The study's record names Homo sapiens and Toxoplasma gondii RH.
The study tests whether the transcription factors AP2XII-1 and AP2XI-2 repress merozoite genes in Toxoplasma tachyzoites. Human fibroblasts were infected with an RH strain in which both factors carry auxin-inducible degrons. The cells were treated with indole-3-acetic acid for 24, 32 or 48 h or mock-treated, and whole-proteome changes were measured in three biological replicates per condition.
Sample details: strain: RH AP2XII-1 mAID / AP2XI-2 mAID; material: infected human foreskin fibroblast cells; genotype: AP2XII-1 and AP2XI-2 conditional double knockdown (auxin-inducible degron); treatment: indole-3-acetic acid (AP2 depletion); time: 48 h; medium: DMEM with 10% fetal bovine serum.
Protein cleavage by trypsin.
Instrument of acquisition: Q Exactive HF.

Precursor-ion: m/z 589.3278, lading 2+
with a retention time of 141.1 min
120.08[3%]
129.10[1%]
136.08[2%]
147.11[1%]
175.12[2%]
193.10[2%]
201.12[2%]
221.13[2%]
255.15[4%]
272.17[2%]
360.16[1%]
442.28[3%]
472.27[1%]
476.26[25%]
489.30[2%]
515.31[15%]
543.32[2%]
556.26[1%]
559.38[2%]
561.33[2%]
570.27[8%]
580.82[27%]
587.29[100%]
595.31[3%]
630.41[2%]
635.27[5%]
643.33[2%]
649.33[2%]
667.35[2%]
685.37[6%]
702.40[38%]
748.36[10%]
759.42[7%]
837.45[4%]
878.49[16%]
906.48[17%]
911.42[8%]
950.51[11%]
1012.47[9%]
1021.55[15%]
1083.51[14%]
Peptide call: RGFILDGFPR 99%
Modified residues: none; Formula: C55H84N16O13; Monoisotopic mass: 1176.6404 Da; Share of listed intensity explained: 42%; Bond coverage: 5 of 9; Source protein: Adenylate kinase, putative (BN1205_065740, B9PM93); Position in protein: 115-124; Precursor neutral mass: 1176.641 Da
Peak annotations:
120.08[3%] Imm-F
129.10[1%] ?
136.08[2%] ?
147.11[1%] ?
175.12[2%] y1
193.10[2%] ?
201.12[2%] ?
221.13[2%] ?
255.15[4%] y2-NH3
272.17[2%] y2
360.16[1%] ?
442.28[3%] ?
472.27[1%] ?
476.26[25%] y4
489.30[2%] ?
515.31[15%] ?
543.32[2%] ?
556.26[1%] ?
559.38[2%] ?
561.33[2%] ?
570.27[8%] ?
580.82[27%] precursor-NH3 2+
587.29[100%] ?
595.31[3%] ?
630.41[2%] ?
635.27[5%] ?
643.33[2%] ?
649.33[2%] ?
667.35[2%] ?
685.37[6%] b6-NH3
702.40[38%] b6
748.36[10%] ?
759.42[7%] b7
837.45[4%] ?
878.49[16%] a8
906.48[17%] b8
911.42[8%] ?
950.51[11%] ?
1012.47[9%] ?
1021.55[15%] y9
1083.51[14%] ?